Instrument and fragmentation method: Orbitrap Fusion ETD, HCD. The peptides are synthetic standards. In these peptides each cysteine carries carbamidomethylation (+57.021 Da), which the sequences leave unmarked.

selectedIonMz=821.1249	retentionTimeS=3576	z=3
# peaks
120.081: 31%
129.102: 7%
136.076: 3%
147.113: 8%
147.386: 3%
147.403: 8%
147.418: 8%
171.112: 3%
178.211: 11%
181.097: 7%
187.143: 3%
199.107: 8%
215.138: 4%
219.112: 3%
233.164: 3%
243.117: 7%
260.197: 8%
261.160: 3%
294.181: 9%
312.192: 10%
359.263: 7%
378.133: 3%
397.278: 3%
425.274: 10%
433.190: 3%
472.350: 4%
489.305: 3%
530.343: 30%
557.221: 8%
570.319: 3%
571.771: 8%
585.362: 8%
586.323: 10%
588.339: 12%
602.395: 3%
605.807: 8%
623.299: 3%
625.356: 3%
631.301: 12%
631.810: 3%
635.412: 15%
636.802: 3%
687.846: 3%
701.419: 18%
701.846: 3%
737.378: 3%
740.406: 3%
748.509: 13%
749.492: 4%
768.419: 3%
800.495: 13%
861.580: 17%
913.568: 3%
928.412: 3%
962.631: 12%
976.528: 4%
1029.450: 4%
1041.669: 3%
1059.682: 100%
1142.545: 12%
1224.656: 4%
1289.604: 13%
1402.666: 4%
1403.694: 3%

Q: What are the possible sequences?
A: ITKNEPASADDFLPTLIYIVLK - near certain, 99%

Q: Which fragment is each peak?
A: {"147.113": "y1", "260.197": "y2", "359.263": "y3", "472.350": "y4", "635.412": "y5", "748.509": "y6", "861.580": "y7", "962.631": "y8", "1059.682": "y9", "530.343": "y9²⁺", "215.138": "b2", "586.323": "b5", "1142.545": "b11", "571.771": "b11²⁺", "1289.604": "b12", "1402.666": "b13", "701.846": "b13²⁺", "129.102": "y1-H2O", "1041.669": "y9-H2O", "737.378": "b7-NH3", "187.143": "a2", "171.112": "int. PT-CO", "181.097": "int. PT-H2O", "199.107": "int. PT", "233.164": "int. FL-CO", "261.160": "int. FL", "294.181": "int. LPT-H2O", "312.192": "int. LPT", "378.133": "int. DDF", "425.274": "int. LPTL", "489.305": "int. IYIV", "557.221": "int. PASADD", "588.339": "int. PTLIY", "701.419": "int. PTLIYI", "120.081": "imm F", "136.076": "imm Y"}

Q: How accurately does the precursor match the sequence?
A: Theoretical m/z = 821.1245, thus error = +0.5 ppm.

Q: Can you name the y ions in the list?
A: y1, y2, y3, y4, y5, y6, y7, y8 and y9.